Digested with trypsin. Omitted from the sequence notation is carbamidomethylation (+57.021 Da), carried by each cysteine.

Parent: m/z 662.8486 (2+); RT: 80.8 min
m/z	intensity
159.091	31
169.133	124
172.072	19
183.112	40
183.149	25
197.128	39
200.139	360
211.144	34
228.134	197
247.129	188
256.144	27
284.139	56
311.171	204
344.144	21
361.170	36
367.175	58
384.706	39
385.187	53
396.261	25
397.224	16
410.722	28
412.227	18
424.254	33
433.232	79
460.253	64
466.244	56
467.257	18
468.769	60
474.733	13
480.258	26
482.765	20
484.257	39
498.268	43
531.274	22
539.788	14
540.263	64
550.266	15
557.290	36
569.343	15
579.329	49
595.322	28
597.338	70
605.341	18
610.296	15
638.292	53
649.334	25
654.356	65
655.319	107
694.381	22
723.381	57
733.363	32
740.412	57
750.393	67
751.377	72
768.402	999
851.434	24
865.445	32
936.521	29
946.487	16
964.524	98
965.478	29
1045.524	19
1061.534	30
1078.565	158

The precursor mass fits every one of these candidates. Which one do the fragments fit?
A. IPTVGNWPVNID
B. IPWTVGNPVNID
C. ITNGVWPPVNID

IPWTVGNPVNID, listed as B.

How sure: 0.95
Peak assignments: y2 247.13 | y3 361.17 | y5 557.29 | b2 211.14 | b3 397.22 | b4 498.27 | b5 597.34 | b6 654.36 | b7 768.40 | b8 865.45 | b9 964.52 | b10 1078.57 | y3-NH3 344.14 | y5-NH3 540.26 | b4-H2O 480.26 | b5-H2O 579.33 | b7-H2O 750.39 | b7-NH3 751.38 | b10-NH3 1061.53 | a2 183.15 | a5 569.34 | a7 740.41 | int(PV-CO) 169.13 | int(GN) 172.07 | int(PV) 197.13 | int(NI-CO) 200.14 | int(NI) 228.13 | int(PW-CO) 256.14 | int(PW) 284.14 | int(NPV) 311.17 | int(PWT-H2O) 367.18 | int(PWT) 385.19 | int(PVNI) 424.25 | int(PWTV) 484.26 | int(PWTVGN) 655.32 | Imm-W 159.09